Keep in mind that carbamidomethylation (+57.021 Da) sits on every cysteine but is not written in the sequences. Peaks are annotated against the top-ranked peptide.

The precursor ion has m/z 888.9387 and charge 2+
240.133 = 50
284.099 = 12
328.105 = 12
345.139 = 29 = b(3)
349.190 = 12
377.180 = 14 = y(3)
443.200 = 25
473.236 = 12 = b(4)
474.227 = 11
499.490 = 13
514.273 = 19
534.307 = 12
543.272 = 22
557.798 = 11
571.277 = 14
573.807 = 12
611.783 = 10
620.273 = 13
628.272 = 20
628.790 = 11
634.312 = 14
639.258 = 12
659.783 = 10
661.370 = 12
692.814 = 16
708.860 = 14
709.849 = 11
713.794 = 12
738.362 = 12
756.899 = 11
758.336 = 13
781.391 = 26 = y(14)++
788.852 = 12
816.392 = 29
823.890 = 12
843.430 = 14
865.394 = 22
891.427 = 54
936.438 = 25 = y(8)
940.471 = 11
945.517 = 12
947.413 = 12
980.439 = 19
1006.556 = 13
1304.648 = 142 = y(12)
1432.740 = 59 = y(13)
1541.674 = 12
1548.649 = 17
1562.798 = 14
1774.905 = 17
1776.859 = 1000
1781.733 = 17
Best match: SQEKPASITDVMLDSR [90%]
Mods: none
Theoretical neutral mass: 1775.8724 Da
Error: -5.4 ppm
Matched intensity: 15%
Bonds covered: 5 of 15
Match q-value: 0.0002
Organism: Mus musculus
Neutral mass: 1775.863 Da
Stretches of unproven order: S1-Q2, P5-I8, T9-L13, D14-R16

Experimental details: Sample origin: Mus musculus. Protein digestion was performed with trypsin. Acquisition was done on timsTOF Pro. Multiply charged fragments may be listed at their singly charged m/z, since the data were charge-deconvoluted.